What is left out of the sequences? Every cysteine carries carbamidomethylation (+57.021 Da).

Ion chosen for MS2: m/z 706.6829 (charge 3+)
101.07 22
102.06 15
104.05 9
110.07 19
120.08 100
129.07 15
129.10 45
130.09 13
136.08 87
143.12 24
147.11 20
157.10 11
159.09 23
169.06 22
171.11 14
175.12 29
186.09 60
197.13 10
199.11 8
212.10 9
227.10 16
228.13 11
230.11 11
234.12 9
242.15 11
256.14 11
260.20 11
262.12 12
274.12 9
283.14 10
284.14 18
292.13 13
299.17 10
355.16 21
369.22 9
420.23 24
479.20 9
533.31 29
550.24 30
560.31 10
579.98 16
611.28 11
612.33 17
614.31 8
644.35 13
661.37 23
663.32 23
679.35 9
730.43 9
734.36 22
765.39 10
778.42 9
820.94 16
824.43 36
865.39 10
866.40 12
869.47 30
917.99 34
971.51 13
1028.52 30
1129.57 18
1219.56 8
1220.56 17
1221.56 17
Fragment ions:
| m/z | ion |
|---|---|
| 147.11 | y1 |
| 260.20 | y2 |
| 420.23 | y3 |
| 533.31 | y4 |
| 661.37 | y5 |
| 824.43 | y6 |
| 971.51 | y7 |
| 1028.52 | y8 |
| 1129.57 | y9 |
| 186.09 | b2 |
| 299.17 | b3 |
| 129.10 | y1-H2O |
| 130.09 | y1-NH3 |
| 644.35 | y5-NH3 |
| 169.06 | b2-NH3 |
| 212.10 | int. TQ-H2O |
| 228.13 | int. IN |
| 230.11 | int. TQ |
| 234.12 | int. NF-CO |
| 242.15 | int. QI |
| 262.12 | int. NF |
| 274.12 | int. LC |
| 292.13 | int. YQ |
| 101.07 | imm(Q) |
| 102.06 | imm(E) |
| 120.08 | imm(F) |
| 136.08 | imm(Y) |
Call: GQINFATQETGFYQLCLK [0.99]
Modified residues: only the fixed ones
Calculated mass: 2117.0252 Da
Error: +0.8 ppm
Bond coverage: 11 of 17
From protein: Transmembrane emp24 domain-containing protein 6 (Tmed6, Q9CQG0)
Position in protein: 104-121
Species: Mus musculus
Precursor neutral mass: 2117.027 Da
Order not shown by the fragments: G1-Q2, N4-E9

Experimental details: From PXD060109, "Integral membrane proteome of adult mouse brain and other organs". The origin of the sample is Mus musculus. Experimental condition: genotype: wild type; material: spleen; extract: integral membrane fraction (carbonate-extracted); time: adult. The proteins had been digested by trypsin.